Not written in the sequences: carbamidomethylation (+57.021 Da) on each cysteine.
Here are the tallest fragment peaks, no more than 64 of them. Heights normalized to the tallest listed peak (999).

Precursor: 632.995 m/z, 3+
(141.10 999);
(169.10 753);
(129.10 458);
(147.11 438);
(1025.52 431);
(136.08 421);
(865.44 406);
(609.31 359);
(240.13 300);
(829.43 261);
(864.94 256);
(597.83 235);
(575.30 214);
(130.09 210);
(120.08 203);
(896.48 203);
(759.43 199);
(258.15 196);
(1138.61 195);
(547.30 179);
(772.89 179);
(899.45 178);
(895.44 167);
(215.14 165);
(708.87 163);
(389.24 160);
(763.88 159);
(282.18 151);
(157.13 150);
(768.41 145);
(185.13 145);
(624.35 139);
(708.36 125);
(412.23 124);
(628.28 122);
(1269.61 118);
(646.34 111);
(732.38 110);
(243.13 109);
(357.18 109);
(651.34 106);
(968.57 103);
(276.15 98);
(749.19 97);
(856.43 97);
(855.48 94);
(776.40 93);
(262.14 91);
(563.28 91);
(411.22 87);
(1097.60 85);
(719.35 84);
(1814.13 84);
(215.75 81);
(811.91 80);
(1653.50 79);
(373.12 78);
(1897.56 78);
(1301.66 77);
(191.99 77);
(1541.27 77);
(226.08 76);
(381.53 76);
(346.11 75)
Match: APALENYLEHLQELEK
Estimated confidence: high, 99%
Other contenders: -
Mods: none; Stretches of unproven order: Q12-E13
Peak labels:
(141.10 999) a2;
(169.10 753) b2;
(129.10 458) y1-H2O;
(147.11 438) y1;
(1025.52 431) y8;
(136.08 421) imm(Y);
(865.44 406) y14^2 isotope;
(609.31 359) y15^3;
(240.13 300) b3;
(829.43 261) y13^2;
(864.94 256) y14^2;
(597.83 235) n/a;
(575.30 214) n/a;
(130.09 210) y1-NH3;
(120.08 203) n/a;
(896.48 203) y7;
(759.43 199) y6;
(258.15 196) y2-H2O;
(1138.61 195) y9;
(547.30 179) n/a;
(772.89 179) y12^2;
(899.45 178) n/a;
(895.44 167) n/a;
(215.14 165) internal LE-CO;
(708.87 163) y11^2 isotope;
(389.24 160) y3;
(763.88 159) y12-H2O^2;
(282.18 151) internal PAL;
(157.13 150) internal AL-CO;
(768.41 145) n/a;
(185.13 145) internal AL;
(624.35 139) n/a;
(708.36 125) y11^2;
(412.23 124) n/a;
(628.28 122) n/a;
(1269.61 118) n/a;
(646.34 111) y5;
(732.38 110) n/a;
(243.13 109) internal LE;
(357.18 109) internal LEN;
(651.34 106) y10^2;
(968.57 103) n/a;
(276.15 98) y2;
(749.19 97) n/a;
(856.43 97) y14-NH3^2;
(855.48 94) n/a;
(776.40 93) n/a;
(262.14 91) n/a;
(563.28 91) n/a;
(411.22 87) internal PALE;
(1097.60 85) n/a;
(719.35 84) n/a;
(1814.13 84) n/a;
(215.75 81) n/a;
(811.91 80) n/a;
(1653.50 79) n/a;
(373.12 78) n/a;
(1897.56 78) n/a;
(1301.66 77) y10;
(191.99 77) n/a;
(1541.27 77) n/a;
(226.08 76) n/a;
(381.53 76) n/a;
(346.11 75) n/a

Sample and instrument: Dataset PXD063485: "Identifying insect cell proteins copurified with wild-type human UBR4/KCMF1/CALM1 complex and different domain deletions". The specimen is from Trichoplusia ni. Sample conditions: strain: High Five cells; material: purified recombinant human UBR4/KCMF1/CALM1 complex with copurified insect proteins; extract: HisTrap affinity and size-exclusion purification. The peptides come from proteins digested with trypsin. MS2 spectra: HCD, acquired on Orbitrap Exploris 480.